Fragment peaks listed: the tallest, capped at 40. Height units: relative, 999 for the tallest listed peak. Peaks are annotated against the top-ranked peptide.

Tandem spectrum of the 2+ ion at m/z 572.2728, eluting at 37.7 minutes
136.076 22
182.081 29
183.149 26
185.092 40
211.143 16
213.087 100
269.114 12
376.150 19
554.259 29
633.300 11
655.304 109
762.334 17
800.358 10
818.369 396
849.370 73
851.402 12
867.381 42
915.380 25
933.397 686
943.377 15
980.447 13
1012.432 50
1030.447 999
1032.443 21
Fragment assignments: 136.08 Y immonium | 182.08 y1 | 183.15 a2 | 185.09 internal PD-CO | 211.14 b2 | 213.09 internal PD | 269.11 y2 | 376.15 internal PDY | 554.26 y4 | 633.30 internal PDYTR | 655.30 y5 | 800.36 y6-H2O | 818.37 y6 | 915.38 y7-H2O | 933.40 y7 | 1012.43 y8-H2O | 1030.45 y8
Leading candidate: IPDYTRESY
Estimated confidence: very strong, 99%
PTMs: none; Chemical formula: C51H74N12O18; Calculated mass: 1142.5244 Da; Matched intensity: 93%; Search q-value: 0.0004; Protein: Kelch-like protein 23 (KLHL23, Q8NBE8); Location: 305-313; Taxon: Homo sapiens; Neutral mass: 1142.531 Da

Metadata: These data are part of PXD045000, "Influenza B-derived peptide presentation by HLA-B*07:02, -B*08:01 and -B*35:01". The sample was sourced from Homo sapiens. The peptides under study were measured in the absence of a protease digestion step. Spectra were acquired on Q Exactive.